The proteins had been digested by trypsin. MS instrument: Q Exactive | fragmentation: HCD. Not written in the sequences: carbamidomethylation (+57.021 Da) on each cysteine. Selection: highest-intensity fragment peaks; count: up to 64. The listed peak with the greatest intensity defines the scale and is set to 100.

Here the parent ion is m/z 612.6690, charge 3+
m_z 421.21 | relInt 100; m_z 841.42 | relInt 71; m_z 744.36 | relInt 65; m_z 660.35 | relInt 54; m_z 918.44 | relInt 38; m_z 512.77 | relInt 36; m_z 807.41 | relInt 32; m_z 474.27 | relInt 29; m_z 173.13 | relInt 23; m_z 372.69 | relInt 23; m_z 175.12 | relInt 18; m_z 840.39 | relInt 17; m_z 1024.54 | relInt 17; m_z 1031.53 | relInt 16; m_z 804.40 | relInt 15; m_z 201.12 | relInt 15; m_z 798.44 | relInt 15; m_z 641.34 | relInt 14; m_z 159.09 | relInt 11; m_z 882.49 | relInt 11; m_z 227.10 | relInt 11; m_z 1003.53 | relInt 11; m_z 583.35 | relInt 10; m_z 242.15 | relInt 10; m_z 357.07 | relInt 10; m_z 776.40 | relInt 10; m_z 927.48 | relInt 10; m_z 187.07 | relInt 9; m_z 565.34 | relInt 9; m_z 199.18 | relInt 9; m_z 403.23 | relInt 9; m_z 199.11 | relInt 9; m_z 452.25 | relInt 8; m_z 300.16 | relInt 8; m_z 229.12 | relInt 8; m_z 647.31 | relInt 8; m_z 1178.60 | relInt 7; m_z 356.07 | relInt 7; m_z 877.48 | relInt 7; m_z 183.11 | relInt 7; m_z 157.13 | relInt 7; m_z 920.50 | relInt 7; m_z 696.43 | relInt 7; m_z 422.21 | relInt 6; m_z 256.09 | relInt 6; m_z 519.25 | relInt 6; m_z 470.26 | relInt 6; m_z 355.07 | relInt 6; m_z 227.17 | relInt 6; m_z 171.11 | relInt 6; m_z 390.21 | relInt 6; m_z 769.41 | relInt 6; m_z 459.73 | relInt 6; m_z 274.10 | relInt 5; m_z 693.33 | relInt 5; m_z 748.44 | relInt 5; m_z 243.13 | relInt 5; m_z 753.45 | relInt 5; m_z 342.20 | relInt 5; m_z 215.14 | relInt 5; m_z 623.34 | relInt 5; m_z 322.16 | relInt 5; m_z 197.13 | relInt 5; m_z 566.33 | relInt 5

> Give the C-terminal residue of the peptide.
The residue is arginine (R).

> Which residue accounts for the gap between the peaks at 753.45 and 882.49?
A residue mass of 129.04, that of glutamate (E), matches the observed gap of 129.04.

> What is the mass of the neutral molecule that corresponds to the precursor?
The calculation (m/z − 1.00728) × 3 returns 1834.985 Da.

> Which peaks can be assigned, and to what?
171.11  internal LG
175.12  y1
187.07  internal GE
199.18  internal LL-CO
201.12  a2
215.14  internal EL-CO
227.17  internal LL
229.12  b2
242.15  internal LQ
243.13  internal EL
300.16  internal LGE
342.20  b3
372.69  y6^2
390.21  y3
421.21  y7^2
452.25  b4-H2O
470.26  b4
519.25  y4
565.34  b5-H2O
583.35  b5
647.31  y5
696.43  b6
744.36  y6
753.45  b7
841.42  y7
882.49  b8

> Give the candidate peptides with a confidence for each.
EVLQLLGELPPQESQR [very high]

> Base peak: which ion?
Identity of m/z 421.21: y7^2 - the last 7 residues (PPQESQR), charge 2+.

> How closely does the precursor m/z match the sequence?
Taking 612.6669 as the calculated m/z, the error equals +3.4 ppm.